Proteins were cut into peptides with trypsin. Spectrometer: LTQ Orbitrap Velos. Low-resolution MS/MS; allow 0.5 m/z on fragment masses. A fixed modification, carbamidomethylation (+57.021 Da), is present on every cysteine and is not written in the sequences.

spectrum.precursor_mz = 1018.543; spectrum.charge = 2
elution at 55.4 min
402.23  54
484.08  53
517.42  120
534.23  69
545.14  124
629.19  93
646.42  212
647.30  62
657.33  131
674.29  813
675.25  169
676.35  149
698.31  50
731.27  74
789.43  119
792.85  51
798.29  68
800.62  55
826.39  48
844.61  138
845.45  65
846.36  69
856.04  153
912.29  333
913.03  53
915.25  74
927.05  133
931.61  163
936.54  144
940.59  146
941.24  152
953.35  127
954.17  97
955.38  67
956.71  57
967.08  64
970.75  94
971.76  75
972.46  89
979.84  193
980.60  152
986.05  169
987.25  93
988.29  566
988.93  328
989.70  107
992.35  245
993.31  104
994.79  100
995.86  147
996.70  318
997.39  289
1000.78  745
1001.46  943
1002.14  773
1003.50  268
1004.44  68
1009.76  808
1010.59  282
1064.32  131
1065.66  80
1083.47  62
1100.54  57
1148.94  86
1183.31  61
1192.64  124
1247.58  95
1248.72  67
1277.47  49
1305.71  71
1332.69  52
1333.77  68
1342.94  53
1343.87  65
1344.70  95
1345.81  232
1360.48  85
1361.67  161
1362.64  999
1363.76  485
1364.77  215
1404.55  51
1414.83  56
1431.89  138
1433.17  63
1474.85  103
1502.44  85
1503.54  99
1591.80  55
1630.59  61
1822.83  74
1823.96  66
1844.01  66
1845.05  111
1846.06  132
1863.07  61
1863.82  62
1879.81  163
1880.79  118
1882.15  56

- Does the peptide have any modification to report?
  Nope.

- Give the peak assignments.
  [(534.23, "y5"), (789.43, "y8"), (936.54, "y9"), (1064.32, "y10"), (1192.64, "y11"), (1305.71, "y12"), (1362.64, "y13"), (846.36, "y16++"), (1822.83, "y17"), (912.29, "y17++"), (1879.81, "y18"), (940.59, "y18++"), (545.14, "b5"), (674.29, "b6"), (731.27, "b7"), (972.46, "b9"), (1100.54, "b10"), (1247.58, "b11"), (1360.48, "b12"), (1431.89, "b13"), (1630.59, "b15"), (1344.70, "y13-H2O"), (657.33, "b6-NH3"), (826.39, "b8-H2O"), (1083.47, "b10-NH3"), (1414.83, "b13-NH3"), (1844.01, "b18-H2O"), (1332.69, "a12"), (844.61, "b16++ or b8"), (931.61, "b18++ or y18-H2O++"), (1009.76, "precursor-H2O++"), (675.25, "b6 isotope"), (1248.72, "b11 isotope"), (1363.76, "y13 isotope"), (1823.96, "y17 isotope"), (1880.79, "y18 isotope")]

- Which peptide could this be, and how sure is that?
  RGMTVEGLKQFIAAQGSSR
Probability: 99%

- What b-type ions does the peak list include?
  b5, b6, b7, b9, b10, b11, b12, b13 and b15.

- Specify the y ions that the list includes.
  y5, y8, y9, y10, y11, y12, y13, y16, y17 and y18.

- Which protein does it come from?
  Bifunctional glutamate/proline--tRNA ligase (EPRS1, P07814), residues 464 to 482.